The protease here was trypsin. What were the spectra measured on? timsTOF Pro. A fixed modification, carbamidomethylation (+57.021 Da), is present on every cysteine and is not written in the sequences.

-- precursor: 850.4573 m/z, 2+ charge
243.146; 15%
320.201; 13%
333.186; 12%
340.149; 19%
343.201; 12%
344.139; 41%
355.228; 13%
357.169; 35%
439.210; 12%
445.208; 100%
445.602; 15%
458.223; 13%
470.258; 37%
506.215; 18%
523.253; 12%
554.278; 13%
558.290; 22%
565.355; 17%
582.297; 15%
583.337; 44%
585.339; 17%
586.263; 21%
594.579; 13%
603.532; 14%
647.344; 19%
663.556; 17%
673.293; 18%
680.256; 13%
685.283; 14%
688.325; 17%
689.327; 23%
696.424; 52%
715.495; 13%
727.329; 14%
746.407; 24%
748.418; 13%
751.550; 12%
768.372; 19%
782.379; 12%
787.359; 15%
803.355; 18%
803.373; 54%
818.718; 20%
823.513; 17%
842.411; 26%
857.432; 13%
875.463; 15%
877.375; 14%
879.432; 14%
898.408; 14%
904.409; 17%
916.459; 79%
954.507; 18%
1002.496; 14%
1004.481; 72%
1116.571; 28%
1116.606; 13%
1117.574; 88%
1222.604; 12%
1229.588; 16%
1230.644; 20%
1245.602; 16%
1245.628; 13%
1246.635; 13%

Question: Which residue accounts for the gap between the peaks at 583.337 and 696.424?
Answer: The distance between the peaks is 113.087, which fits the residue mass of leucine or isoleucine (L/I), 113.084.

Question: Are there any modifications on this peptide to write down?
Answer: No reportable modification.

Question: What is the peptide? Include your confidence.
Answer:
1. LGALDILEEVNLSGTR, probability 99%

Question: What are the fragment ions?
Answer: 1117.574 y10 | 1004.481 y9 | 696.424 b7 | 583.337 b6 | 470.258 b5 | 746.407 y7 | 1230.644 y11 | 647.344 y6 | 954.507 b9 | 875.463 y8 | 857.432 y8-H2O | 355.228 b4 | 333.186 y3

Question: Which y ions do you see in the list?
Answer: y3, y6, y7, y8, y9, y10 and y11.

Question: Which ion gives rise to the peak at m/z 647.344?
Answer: Peak m/z 647.344 -> y6: the last 6 residues (NLSGTR), charge 1+.